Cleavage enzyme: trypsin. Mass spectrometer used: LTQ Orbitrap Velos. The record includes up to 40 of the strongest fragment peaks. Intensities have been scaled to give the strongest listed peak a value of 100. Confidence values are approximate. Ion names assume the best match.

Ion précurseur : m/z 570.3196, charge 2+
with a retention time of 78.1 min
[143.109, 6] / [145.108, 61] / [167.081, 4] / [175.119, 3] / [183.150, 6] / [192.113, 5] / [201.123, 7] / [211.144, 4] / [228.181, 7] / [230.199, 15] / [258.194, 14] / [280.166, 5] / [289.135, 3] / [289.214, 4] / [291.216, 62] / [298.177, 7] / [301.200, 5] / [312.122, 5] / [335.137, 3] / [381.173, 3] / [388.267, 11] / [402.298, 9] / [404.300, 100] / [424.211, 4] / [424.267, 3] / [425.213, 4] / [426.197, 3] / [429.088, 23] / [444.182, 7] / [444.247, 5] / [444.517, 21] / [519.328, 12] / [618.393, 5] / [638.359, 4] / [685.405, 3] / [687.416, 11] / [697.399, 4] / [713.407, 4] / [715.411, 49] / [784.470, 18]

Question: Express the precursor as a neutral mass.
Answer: Multiplying (m/z − 1.00728) by 2 gives a neutral mass of 1138.625 Da.

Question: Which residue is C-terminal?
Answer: K (lysine).

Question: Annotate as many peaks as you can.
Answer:
y1 +K(+144.10): 291.216
y2 +L: 404.300
y3 +D: 519.328
y4 +V: 618.393
b1 +(+144.10)-L: 258.194
y5-H3PO4: 687.416
y6-H3PO4: 784.470
b3-H3PO4: 424.267
b5-H3PO4: 638.359
a1: 230.199
cleaved tag: 145.108

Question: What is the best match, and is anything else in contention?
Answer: (+144.10)-LPS(+79.97)VDLK(+144.10), probability 0.99

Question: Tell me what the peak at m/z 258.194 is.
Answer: At m/z 258.194: b1, corresponding to the first residue (L), charge 1+.

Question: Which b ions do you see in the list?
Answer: b1.

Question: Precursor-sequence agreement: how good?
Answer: Referenced to the computed m/z of 570.3194, the error is +0.3 ppm.